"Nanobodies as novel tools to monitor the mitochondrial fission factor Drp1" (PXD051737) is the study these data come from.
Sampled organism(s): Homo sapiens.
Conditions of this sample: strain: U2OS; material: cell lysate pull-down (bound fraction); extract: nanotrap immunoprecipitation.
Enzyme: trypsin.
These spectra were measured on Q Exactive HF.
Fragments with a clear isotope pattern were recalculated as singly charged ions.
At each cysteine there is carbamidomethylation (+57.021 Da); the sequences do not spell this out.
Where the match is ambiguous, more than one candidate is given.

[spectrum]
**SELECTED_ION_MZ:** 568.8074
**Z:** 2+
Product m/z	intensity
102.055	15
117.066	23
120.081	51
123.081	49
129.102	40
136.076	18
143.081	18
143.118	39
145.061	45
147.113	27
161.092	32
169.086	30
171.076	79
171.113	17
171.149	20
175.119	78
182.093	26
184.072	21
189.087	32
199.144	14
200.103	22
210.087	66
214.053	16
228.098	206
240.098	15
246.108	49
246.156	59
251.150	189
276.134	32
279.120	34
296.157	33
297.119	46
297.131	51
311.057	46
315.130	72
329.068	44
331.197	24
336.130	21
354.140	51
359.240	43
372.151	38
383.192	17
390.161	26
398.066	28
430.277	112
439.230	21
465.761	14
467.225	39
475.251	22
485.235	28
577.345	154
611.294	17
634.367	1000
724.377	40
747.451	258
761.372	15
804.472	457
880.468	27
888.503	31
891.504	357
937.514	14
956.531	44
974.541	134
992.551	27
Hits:
1. GSTSGIGFAIAR	99%
Modifications: none; Chemical formula: C49H81N15O16; Matched intensity: 73%; Protein's organism: Homo sapiens; Order not shown by the fragments: G1-S2
Peak identities: 634.367 is y6 | 804.472 is y8 | 891.504 is y9 | 747.451 is y7 | 228.098 is b3-H2O | 577.345 is y5 | 974.541 is y10-H2O | 430.277 is y4 | 171.076 is internal ST-H2O | 175.119 is y1 | 315.130 is b4-H2O | 246.156 is y2 | 120.081 is immonium F | 246.108 is b3 | 145.061 is b2 | 359.240 is y3 | 143.118 is internal GI-CO | 372.151 is b5-H2O | 276.134 is internal GFA | 161.092 is internal ST-CO | 189.087 is internal ST | 485.235 is b6-H2O | 992.551 is y10 | 390.161 is b5 | 117.066 is a2 | 171.113 is internal GI